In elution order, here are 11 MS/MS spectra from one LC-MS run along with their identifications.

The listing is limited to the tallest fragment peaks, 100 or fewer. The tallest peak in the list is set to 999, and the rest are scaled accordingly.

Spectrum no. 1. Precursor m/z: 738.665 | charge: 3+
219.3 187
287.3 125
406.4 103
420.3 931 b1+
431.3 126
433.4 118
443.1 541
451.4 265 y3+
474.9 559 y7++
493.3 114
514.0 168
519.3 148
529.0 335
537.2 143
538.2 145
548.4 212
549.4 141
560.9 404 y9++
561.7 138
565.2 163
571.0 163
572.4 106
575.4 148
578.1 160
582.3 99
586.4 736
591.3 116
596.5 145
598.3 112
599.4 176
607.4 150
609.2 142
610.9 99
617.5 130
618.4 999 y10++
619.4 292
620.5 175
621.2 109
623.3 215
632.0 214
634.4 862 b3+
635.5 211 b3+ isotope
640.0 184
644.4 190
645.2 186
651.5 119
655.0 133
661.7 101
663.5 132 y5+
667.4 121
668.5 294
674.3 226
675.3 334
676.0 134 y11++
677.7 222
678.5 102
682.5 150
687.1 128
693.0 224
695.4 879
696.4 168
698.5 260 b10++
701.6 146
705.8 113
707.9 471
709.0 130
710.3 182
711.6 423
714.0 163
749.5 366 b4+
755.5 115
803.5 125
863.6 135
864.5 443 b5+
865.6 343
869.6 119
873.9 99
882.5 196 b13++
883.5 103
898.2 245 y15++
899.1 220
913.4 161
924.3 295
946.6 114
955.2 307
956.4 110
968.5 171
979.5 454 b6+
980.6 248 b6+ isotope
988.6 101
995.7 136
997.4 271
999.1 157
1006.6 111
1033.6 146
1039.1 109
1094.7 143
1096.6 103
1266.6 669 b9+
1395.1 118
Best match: [+304.2054]-DVDDDDDGDERVLM[+15.9949]ER
Chance of being right: 99%
Also possible: nothing close
Modifications: an iTRAQ 8-plex tag on the N-terminus and oxidation on M14 | Theoretical neutral mass: 2212.9697 Da | Backbone bonds with an ion: 10 of 15 | Precursor neutral mass: 2212.973 Da

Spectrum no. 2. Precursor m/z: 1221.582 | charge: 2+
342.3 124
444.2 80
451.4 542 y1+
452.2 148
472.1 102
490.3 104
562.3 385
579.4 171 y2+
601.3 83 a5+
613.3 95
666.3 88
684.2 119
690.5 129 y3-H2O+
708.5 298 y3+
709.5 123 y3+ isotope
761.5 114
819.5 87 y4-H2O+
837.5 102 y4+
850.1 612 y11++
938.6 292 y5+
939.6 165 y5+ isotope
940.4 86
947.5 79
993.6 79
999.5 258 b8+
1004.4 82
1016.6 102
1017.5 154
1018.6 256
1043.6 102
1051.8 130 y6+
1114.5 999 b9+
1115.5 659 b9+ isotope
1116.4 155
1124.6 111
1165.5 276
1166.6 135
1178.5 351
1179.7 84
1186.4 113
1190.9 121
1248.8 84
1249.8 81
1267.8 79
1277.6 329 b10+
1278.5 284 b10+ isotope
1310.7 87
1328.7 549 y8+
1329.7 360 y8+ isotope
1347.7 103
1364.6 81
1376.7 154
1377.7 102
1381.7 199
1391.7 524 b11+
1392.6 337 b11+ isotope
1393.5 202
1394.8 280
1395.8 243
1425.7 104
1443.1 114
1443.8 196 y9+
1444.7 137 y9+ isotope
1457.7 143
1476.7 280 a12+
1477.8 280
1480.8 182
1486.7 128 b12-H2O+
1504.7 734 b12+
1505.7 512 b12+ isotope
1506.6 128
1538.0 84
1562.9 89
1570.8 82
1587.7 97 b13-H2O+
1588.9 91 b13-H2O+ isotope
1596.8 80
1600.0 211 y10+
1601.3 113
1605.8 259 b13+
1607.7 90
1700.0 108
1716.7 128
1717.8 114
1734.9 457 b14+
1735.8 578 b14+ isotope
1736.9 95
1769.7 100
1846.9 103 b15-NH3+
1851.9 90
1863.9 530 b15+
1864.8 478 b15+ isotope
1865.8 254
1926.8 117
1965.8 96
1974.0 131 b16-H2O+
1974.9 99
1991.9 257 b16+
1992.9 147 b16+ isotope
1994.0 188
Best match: [+42.0106]-AQEEEDVRDYNLTEEQK[+304.2054]
Chance of being right: 99%
Also possible: nothing close
Modifications: acetylation on the N-terminus and an iTRAQ 8-plex tag on K17 | Theoretical neutral mass: 2441.1501 Da | Backbone bonds with an ion: 11 of 16 | Precursor neutral mass: 2441.149 Da

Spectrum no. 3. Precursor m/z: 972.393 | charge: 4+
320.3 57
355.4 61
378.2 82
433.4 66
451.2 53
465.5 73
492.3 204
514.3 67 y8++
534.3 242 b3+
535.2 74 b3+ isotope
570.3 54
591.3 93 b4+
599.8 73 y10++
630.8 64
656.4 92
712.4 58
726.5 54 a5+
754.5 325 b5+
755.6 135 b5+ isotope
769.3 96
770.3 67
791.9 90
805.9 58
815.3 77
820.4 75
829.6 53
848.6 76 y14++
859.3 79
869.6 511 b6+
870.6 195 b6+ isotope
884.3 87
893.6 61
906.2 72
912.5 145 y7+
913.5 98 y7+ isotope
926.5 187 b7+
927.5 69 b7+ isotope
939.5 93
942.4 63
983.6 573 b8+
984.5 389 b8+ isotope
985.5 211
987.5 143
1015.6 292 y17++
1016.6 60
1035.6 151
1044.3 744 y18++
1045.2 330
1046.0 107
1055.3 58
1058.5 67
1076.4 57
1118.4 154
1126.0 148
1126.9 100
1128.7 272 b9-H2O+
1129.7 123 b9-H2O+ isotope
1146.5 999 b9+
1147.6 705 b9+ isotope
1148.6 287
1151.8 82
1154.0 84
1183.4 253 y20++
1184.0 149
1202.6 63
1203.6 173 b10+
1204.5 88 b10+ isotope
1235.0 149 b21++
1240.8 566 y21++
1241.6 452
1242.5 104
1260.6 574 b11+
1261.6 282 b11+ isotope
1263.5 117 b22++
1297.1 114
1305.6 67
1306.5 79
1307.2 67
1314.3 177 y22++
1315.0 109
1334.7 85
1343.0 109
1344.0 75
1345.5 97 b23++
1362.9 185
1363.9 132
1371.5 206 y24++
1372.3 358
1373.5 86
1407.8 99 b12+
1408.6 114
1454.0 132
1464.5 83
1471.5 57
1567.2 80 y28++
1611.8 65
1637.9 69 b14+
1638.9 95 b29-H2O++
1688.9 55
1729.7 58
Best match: [+304.2054]-GGDGYDGGYGGFDDYGGYNNYGYGNDGFDDRM[+15.9949]R
Chance of being right: 99%
Also possible: nothing close
Modifications: an iTRAQ 8-plex tag on the N-terminus and oxidation on M32 | Theoretical neutral mass: 3885.5453 Da | Backbone bonds with an ion: 20 of 32 | Precursor neutral mass: 3885.543 Da

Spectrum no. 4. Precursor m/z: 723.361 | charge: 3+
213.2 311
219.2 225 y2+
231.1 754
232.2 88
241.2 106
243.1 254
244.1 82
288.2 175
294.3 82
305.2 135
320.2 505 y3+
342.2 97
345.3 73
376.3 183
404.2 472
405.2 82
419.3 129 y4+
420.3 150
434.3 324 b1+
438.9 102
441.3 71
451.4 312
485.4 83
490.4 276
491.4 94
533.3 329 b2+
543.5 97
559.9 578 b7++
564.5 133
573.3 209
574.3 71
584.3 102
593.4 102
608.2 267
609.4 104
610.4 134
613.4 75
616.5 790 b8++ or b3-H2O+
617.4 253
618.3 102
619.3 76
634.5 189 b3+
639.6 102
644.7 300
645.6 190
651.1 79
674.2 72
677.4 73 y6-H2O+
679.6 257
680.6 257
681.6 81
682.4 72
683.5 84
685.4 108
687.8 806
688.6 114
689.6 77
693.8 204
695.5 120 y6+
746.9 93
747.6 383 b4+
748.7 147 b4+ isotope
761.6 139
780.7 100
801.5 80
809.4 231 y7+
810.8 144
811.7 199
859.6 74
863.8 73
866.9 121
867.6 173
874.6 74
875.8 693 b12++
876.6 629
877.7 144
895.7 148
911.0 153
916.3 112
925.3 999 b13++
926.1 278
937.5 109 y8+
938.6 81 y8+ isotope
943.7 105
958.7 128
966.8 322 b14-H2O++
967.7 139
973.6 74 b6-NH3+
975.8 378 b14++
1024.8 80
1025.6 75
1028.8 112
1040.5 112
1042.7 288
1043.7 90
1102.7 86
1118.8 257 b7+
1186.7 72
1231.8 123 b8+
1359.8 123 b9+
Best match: [+304.2054]-EVTLENQLQNM[+15.9949]EVTEA
Chance of being right: 99%
Also possible: nothing close
Modifications: an iTRAQ 8-plex tag on the N-terminus and oxidation on M11 | Theoretical neutral mass: 2167.0621 Da | Backbone bonds with an ion: 11 of 15 | Precursor neutral mass: 2167.061 Da

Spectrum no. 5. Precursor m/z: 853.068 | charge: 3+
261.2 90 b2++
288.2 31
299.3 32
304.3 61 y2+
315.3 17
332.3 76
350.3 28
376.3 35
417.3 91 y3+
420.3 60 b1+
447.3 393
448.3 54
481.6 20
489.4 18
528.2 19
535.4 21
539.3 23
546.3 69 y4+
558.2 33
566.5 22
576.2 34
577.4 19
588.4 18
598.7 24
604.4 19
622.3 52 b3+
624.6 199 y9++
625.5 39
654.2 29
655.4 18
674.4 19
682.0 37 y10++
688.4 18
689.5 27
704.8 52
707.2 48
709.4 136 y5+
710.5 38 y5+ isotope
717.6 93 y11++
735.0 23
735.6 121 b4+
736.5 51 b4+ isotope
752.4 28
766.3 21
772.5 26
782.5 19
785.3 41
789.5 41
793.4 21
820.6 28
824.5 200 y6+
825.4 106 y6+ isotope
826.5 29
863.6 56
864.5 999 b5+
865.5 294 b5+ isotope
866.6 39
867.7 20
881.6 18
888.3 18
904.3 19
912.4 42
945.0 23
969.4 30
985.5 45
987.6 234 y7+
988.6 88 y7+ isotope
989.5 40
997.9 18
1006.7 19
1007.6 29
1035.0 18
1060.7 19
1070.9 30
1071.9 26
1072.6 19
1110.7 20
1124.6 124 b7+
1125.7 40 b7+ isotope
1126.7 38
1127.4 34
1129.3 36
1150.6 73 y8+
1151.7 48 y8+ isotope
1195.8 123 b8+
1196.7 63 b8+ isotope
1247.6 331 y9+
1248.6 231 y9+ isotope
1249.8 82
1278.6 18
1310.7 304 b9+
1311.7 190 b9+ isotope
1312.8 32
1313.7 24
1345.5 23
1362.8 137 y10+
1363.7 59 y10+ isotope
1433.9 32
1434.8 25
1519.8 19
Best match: [+304.2054]-DTTLEPYADPYYDYEIER
Chance of being right: 99%
Also possible: nothing close
Modifications: an iTRAQ 8-plex tag on the N-terminus | Theoretical neutral mass: 2556.1851 Da | Backbone bonds with an ion: 15 of 17 | Precursor neutral mass: 2556.182 Da

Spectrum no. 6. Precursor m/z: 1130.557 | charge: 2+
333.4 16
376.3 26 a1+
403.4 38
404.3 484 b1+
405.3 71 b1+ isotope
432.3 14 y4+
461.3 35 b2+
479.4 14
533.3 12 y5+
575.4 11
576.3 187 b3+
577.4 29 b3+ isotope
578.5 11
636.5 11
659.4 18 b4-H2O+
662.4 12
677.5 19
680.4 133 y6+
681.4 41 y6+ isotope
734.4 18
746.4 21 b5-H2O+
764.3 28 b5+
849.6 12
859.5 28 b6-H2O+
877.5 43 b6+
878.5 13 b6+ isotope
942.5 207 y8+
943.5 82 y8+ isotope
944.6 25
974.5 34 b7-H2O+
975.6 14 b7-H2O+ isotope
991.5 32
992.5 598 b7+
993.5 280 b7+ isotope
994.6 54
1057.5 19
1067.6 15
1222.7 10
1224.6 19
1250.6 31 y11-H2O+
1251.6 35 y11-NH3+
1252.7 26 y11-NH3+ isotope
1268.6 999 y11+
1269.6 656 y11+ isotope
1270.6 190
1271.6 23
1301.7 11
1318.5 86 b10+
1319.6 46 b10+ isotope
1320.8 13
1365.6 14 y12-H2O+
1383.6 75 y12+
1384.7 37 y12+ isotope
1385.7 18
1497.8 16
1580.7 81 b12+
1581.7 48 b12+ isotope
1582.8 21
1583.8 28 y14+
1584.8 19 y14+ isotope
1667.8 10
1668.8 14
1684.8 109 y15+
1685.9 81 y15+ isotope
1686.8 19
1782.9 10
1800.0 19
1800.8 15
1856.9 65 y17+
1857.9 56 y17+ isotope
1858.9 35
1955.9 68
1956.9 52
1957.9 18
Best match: [+304.2054]-VGDTSLDPNDFDFTVTGR
Chance of being right: 99%
Also possible: nothing close
Modifications: an iTRAQ 8-plex tag on the N-terminus | Theoretical neutral mass: 2259.0962 Da | Backbone bonds with an ion: 11 of 17 | Precursor neutral mass: 2259.099 Da

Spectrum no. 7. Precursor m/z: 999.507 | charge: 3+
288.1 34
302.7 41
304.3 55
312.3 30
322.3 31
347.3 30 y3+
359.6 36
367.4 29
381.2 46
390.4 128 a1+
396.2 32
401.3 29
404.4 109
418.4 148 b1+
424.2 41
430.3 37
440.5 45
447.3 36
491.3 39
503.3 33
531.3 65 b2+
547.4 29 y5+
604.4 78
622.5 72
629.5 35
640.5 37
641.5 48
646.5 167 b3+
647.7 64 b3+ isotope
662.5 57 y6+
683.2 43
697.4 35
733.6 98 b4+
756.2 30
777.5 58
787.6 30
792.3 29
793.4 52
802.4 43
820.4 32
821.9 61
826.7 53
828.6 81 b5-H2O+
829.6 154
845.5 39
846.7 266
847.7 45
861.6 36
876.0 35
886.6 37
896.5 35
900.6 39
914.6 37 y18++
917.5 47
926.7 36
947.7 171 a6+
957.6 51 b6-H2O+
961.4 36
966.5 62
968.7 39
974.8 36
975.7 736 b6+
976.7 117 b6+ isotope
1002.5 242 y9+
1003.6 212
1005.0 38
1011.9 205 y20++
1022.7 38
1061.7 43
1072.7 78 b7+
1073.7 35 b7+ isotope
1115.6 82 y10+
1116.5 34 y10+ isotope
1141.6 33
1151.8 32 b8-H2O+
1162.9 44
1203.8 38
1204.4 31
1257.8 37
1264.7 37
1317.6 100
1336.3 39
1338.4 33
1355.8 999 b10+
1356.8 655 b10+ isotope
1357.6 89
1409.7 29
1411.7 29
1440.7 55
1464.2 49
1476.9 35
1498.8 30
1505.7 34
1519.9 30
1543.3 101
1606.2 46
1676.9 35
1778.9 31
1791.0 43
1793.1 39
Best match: [+304.2054]-LLDSLEPPGEPGPSTSIPENDTVDGR
Chance of being right: 99%
Also possible: nothing close
Modifications: an iTRAQ 8-plex tag on the N-terminus | Theoretical neutral mass: 2995.4929 Da | Backbone bonds with an ion: 13 of 25 | Precursor neutral mass: 2995.499 Da

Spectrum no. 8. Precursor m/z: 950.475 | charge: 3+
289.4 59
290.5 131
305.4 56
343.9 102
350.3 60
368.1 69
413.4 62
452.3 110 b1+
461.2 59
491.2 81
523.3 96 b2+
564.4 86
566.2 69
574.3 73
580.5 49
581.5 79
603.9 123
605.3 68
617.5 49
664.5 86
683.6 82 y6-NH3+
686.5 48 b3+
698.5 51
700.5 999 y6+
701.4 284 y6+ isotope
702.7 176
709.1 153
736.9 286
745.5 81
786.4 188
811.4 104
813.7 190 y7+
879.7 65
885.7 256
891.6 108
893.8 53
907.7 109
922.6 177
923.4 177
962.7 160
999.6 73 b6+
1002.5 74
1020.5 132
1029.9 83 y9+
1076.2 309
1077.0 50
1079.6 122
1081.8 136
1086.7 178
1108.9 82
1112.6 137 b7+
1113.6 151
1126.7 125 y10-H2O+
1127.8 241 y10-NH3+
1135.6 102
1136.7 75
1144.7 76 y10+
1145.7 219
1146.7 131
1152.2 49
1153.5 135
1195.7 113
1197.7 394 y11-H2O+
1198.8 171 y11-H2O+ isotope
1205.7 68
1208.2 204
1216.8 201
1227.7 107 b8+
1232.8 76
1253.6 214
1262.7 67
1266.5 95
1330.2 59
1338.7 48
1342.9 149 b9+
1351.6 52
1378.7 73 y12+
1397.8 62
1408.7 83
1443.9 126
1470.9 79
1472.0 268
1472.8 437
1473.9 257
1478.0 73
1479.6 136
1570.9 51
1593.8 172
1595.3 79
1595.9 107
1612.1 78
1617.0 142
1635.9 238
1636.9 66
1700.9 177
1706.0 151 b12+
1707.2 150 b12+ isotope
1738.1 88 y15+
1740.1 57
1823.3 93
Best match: [+304.2054]-M[+15.9949]AYVVDLDDEYADTDIPTTLIR
Chance of being right: 99%
Also possible: nothing close
Modifications: an iTRAQ 8-plex tag on the N-terminus and oxidation on M1 | Theoretical neutral mass: 2848.3995 Da | Backbone bonds with an ion: 12 of 21 | Precursor neutral mass: 2848.403 Da

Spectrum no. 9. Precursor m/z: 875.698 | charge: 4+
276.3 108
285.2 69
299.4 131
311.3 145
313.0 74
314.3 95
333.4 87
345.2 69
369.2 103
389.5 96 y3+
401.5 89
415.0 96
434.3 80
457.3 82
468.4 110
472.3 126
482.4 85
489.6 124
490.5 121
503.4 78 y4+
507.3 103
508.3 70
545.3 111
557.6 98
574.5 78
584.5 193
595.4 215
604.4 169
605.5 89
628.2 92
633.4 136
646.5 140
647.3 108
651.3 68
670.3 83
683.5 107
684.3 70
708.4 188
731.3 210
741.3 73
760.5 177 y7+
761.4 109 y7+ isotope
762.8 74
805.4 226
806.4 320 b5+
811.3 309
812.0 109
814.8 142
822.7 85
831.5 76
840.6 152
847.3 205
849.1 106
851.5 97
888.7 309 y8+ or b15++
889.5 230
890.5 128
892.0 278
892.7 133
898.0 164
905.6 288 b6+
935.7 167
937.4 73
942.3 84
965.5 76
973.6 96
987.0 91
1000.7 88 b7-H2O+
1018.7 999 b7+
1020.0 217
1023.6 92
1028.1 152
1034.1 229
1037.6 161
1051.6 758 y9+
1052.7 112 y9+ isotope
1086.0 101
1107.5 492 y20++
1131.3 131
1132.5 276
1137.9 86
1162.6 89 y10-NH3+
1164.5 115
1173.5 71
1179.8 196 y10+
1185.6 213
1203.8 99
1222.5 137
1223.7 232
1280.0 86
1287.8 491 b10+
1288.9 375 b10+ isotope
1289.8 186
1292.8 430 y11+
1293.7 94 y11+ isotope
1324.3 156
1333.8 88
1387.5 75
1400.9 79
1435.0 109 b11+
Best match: [+304.2054]-DGDDVVILGVFQGVGDPGYLQYQDAANTLR
Chance of being right: 99%
Also possible: nothing close
Modifications: an iTRAQ 8-plex tag on the N-terminus | Theoretical neutral mass: 3498.7574 Da | Backbone bonds with an ion: 11 of 29 | Precursor neutral mass: 3498.763 Da

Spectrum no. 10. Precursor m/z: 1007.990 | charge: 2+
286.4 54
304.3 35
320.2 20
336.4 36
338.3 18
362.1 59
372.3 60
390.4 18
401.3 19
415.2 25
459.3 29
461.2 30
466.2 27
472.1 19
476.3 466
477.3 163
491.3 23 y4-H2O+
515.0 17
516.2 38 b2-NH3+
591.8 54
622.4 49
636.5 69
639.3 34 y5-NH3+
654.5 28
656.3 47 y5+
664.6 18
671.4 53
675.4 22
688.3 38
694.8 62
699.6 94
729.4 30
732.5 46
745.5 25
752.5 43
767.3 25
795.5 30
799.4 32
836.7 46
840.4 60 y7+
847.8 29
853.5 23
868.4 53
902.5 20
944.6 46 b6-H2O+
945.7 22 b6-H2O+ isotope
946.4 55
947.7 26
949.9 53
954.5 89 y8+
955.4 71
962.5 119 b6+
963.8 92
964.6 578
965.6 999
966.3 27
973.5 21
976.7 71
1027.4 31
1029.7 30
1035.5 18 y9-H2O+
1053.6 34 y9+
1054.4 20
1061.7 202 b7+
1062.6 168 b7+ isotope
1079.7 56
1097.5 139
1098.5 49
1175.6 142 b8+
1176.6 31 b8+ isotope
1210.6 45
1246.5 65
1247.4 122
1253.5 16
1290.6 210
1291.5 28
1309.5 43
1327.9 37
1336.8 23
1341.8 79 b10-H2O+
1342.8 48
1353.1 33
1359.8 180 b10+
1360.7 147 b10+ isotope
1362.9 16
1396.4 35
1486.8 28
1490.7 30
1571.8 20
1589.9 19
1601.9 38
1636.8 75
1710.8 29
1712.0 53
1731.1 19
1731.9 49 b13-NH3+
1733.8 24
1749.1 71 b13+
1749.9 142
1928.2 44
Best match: [+304.2054]-NNSNDIVNAIM[+15.9949]ELTM[+15.9949]
Chance of being right: 90%
Also possible: nothing close
Modifications: an iTRAQ 8-plex tag on the N-terminus, oxidation on M11 and oxidation on M15 | Theoretical neutral mass: 2013.9654 Da | Backbone bonds with an ion: 5 of 14 | Precursor neutral mass: 2013.965 Da

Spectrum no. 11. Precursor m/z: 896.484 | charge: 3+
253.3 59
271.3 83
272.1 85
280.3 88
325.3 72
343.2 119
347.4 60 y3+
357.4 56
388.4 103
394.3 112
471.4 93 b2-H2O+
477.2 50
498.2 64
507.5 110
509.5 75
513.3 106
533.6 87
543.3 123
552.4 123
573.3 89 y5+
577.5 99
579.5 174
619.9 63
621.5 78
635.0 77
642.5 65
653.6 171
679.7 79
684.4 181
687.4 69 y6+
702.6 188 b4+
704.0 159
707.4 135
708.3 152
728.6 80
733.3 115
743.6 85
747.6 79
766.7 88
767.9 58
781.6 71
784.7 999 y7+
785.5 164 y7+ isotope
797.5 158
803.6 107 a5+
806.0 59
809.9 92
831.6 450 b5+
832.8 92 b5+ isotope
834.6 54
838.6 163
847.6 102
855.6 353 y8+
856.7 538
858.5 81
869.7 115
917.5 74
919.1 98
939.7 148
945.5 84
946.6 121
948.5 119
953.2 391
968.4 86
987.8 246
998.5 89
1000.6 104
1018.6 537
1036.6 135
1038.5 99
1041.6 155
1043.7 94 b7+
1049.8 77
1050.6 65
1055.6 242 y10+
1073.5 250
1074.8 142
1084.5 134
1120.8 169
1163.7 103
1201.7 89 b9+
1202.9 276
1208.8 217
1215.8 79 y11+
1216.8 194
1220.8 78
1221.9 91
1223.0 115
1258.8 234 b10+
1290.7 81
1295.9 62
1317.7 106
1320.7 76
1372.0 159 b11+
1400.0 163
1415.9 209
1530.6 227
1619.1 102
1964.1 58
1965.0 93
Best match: [+304.2054]-ALNVEPDGTGLTC[+57.0215]SLAPNILSQL
Chance of being right: 90%
Also possible: nothing close
Modifications: an iTRAQ 8-plex tag on the N-terminus and carbamidomethylation on C13 | Theoretical neutral mass: 2686.4154 Da | Backbone bonds with an ion: 13 of 22 | Precursor neutral mass: 2686.430 Da

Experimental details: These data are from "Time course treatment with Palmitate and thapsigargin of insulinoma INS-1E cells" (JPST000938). The origin of the sample is Rattus rattus. Experimental condition: material: INS-1E insulinoma cells; strain: INS-1E. For digestion, trypsin was used. The measurements used LTQ Orbitrap Velos as the mass spectrometer and CID for fragmentation. Fragment tolerance: 0.5 m/z.